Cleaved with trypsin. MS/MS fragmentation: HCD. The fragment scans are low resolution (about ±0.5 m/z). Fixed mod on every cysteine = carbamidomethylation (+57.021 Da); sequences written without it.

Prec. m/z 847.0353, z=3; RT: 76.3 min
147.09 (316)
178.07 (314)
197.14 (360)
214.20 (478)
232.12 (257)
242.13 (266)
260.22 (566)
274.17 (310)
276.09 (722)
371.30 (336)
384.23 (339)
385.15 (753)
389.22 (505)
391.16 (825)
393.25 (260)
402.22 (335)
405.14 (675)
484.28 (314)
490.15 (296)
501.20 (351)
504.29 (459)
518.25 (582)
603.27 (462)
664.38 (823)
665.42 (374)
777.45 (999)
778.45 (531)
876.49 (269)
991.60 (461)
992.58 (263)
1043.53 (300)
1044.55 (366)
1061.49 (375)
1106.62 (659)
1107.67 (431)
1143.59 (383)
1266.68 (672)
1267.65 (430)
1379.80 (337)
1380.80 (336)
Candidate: QICVCDNGNVLCDDVICDELK
ID confidence: 0.99
Modifications: only the fixed ones; Elemental formula: C101H167N29O39S4; Precursor error: -0.7 ppm; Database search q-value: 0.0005; Observed mass: 2538.084 Da; Specificity: one end was not made by the enzyme
What each peak is: 777.45 = y6, 664.38 = y5, 1266.68 = y10, 1106.62 = y9, 260.22 = y2, 778.45 = y6+i, 389.22 = y3, 214.20 = a2, 991.60 = y8, 504.29 = y4, 1107.67 = y9+i, 1267.65 = y10+i, 1061.49 = b9, 665.42 = y5+i, 501.20 = b4, 384.23 = b3-H2O, 1379.80 = y11, 1380.80 = y11+i, 402.22 = b3, 147.09 = y1, 484.28 = b4-NH3, 876.49 = y7, 242.13 = b2, 992.58 = y8+i